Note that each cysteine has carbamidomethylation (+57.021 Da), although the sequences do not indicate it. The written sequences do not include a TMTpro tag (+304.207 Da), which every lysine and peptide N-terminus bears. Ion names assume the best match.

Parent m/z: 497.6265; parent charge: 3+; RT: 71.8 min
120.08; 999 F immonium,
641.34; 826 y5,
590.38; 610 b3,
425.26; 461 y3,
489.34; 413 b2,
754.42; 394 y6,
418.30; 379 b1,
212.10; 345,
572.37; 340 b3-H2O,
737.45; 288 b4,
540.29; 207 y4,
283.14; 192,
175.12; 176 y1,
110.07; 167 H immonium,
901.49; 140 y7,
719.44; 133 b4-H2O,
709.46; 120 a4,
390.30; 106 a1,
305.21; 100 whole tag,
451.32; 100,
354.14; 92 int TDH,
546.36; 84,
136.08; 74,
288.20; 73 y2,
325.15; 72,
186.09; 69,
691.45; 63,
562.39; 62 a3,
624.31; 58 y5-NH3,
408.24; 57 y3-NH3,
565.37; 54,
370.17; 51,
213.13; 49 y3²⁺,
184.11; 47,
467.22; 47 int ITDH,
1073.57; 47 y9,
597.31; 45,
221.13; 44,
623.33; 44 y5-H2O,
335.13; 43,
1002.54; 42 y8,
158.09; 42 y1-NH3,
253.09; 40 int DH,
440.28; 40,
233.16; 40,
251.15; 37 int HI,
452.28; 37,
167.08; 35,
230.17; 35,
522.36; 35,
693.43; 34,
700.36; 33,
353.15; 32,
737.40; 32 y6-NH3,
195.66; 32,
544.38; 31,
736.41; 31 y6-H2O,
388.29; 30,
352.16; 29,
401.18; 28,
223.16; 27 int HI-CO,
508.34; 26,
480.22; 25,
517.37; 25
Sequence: IATFITDHIR (0.99)
Mods: only the fixed ones; Molecular formula: C62[13C]7H112N16[15N]2O18; Mass error: -0.1 ppm; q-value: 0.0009; Measured neutral mass: 1489.858 Da; Residues the ladder does not order: none

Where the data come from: The sample originates from Rattus norvegicus. Conditions of this sample: material: hippocampus; time: young adult (8 weeks old at start); tmt mix: ethanol gavage and water gavage rats; fraction: 15. Proteins were subjected to digestion with trypsin. Note that the instrument was Q Exactive HF.